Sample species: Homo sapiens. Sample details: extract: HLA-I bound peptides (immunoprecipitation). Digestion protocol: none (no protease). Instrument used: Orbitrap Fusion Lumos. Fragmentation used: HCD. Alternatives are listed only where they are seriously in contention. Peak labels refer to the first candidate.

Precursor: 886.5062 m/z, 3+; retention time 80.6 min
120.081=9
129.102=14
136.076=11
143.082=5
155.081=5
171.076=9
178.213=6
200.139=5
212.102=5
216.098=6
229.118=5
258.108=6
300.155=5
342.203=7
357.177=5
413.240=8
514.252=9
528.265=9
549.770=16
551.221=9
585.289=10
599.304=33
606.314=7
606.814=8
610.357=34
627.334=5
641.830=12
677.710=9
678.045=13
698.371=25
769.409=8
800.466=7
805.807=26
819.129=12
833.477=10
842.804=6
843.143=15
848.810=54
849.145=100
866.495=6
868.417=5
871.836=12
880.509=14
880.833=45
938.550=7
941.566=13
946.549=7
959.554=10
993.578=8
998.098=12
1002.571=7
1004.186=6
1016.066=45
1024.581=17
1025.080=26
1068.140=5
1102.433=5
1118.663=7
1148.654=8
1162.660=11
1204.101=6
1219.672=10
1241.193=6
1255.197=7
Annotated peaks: 136.08 (immonium Y), 300.16 (y3-NH3), 514.25 (b8++), 549.77 (b9++), 606.31 (b10++), 606.81 (b10++ iso1), 610.36 (y6), 641.83 (b11++), 698.37 (b12++), 805.81 (y21+++), 880.51 (y8), 880.83 (precursor-NH3+++), 941.57 (y17++), 993.58 (y9), 998.10 (y18++), 1016.07 (b17-NH3++), 1024.58 (b17++), 1025.08 (b17++ iso1), 1162.66 (b20-NH3++), 1219.67 (b21-NH3++), 1255.20 (b22-NH3++)
Sequences that fit:
1) [Acetyl]-AEYTRLHNALALIRLRNPPVNAI (prob. 90%)
Chemical formula: C119H197N37O32; Bond coverage: 11 of 22; Protein: Peroxisomal bifunctional enzyme (EHHADH, Q08426); Location: 2-24; Taxon: Homo sapiens; Precursor neutral mass: 2656.497 Da; Order taken from the database: A1-E2, Y3-R5, H7-N8, I13-R14, R16-N17, P18-I23